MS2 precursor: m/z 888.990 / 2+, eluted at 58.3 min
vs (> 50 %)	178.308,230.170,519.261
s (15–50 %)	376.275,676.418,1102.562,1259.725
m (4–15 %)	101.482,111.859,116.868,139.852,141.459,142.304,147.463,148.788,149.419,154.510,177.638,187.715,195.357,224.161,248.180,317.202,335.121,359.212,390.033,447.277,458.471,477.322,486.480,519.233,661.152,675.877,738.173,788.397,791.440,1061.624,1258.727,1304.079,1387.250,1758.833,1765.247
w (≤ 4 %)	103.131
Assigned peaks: y1 376.275; y2 477.322; y4 676.418; y5 791.440; y10 1258.727; b1 317.202; b3 519.261; b6 788.397; intact tag 230.170
Best candidate: [TMT6plex]-SSDPTAVVDAQTK[TMT6plex]
Reliability: high
Modifications: a TMT 6/10/11-plex tag on the N-terminus and a TMT 6/10/11-plex tag on K13 | Chemical formula: C70[13C]8H131N17[15N]2O27 | Cleavages seen: 7 of 12 | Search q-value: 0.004 | Species: Mus musculus | Order not shown by the fragments: S2-D3, P4-A6, A10-Q11

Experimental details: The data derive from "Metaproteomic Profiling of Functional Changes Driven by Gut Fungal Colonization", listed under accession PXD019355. The sample analysed here came from Mus musculus. Sample details: material: jejunal tissue. Peptides were produced with trypsin as the protease. Spectra from Orbitrap Fusion Lumos, fragmentation method HCD.